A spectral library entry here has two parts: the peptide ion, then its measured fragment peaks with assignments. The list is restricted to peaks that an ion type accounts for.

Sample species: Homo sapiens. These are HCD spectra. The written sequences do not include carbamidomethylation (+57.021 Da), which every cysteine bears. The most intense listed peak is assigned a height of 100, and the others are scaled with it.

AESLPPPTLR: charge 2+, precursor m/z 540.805
173.09 9 [a2]
201.09 20 [b2]
270.11 30 [b3-H2O]
288.12 19 [b3]
292.18 4 [y5²⁺]
340.71 32 [y6²⁺]
373.21 4 [a4]
383.19 6 [b4-H2O]
401.20 3 [b4]
486.30 5 [y4]
583.35 15 [y5]
663.38 2 [y6-NH3]
680.41 100 [y6]
793.49 3 [y7]
880.52 12 [y8]
Reliability: 99%

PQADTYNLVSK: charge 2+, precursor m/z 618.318
129.10 11 [y1-H2O]
130.09 4 [y1-NH3]
147.11 10 [y1]
198.12 25 [a2]
216.13 9 [y2-H2O]
226.12 77 [b2]
234.14 50 [y2]
297.16 18 [b3]
333.21 13 [y3]
412.18 17 [b4]
446.30 6 [y4]
560.34 11 [y5]
560.79 23 [y10-H2O²⁺]
609.32 6 [precursor-H2O²⁺]
609.81 36 [precursor-NH3²⁺]
723.40 12 [y6]
773.31 8 [b7-NH3]
790.33 16 [b7]
824.45 20 [y7]
886.40 6 [b8-NH3]
903.42 10 [b8]
939.48 25 [y8]
1010.52 100 [y9]
1121.54 15 [y10-NH3]
1138.57 20 [y10]
Reliability: 99%